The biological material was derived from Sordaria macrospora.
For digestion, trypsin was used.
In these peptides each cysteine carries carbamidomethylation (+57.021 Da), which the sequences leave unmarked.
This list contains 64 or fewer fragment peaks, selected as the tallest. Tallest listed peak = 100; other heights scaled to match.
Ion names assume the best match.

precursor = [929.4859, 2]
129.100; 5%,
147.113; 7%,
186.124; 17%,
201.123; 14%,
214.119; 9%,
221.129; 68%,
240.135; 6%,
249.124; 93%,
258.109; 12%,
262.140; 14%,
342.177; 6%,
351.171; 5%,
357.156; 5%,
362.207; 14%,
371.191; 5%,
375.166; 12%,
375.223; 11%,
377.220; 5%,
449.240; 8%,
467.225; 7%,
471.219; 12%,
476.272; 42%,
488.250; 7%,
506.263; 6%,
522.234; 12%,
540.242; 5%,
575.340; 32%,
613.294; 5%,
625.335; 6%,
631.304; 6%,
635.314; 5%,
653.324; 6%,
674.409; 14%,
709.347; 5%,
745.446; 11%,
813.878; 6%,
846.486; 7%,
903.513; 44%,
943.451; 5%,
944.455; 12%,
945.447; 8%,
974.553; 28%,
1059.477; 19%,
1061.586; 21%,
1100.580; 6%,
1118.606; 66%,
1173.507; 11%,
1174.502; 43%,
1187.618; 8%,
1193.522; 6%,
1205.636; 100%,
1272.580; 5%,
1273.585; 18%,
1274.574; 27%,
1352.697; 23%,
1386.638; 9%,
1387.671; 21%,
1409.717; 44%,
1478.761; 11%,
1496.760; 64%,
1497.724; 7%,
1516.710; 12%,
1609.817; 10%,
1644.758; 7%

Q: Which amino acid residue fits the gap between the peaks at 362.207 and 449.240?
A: The residue matching the gap of 87.033 is serine (S), residue mass 87.032.

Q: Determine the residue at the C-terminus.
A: Lysine (K)

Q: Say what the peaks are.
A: 147.113 is y(1) +K; 262.140 is y(2) +D; 375.223 is y(3) +L; 476.272 is y(4) +T; 575.340 is y(5) +V; 674.409 is y(6) +V; 745.446 is y(7) +A; 846.486 is y(8) +T; 903.513 is y(9) +G; 974.553 is y(10) +A; 1061.586 is y(11) +S; 1118.606 is y(12) +G; 1205.636 is y(13) +S; 1352.697 is y(14) +F; 1409.717 is y(15) +G; 1496.760 is y(16) +S; 249.124 is b(2) +TF; 362.207 is b(3) +I; 449.240 is b(4) +S; 506.263 is b(5) +G; 653.324 is b(6) +F; 1187.618 is y(13)-H2O; 1478.761 is y(16)-H2O; 488.250 is b(5)-H2O; 635.314 is b(6)-H2O; 221.129 is a(2); 625.335 is a(6); 201.123 is int IS

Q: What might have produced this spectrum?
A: TFISGFSGSAGTAVVTLDK (0.99)
Probable co-eluting peptide: NVQELVDDAYIEYER, 2+, precursor 928.44. Ions: 214.119 is b(2); 342.177 is b(3); 467.225 is y(3); 471.219 is b(4); 709.347 is y(5); 943.451 is y(7); 1173.507 is y(9); 1272.580 is y(10)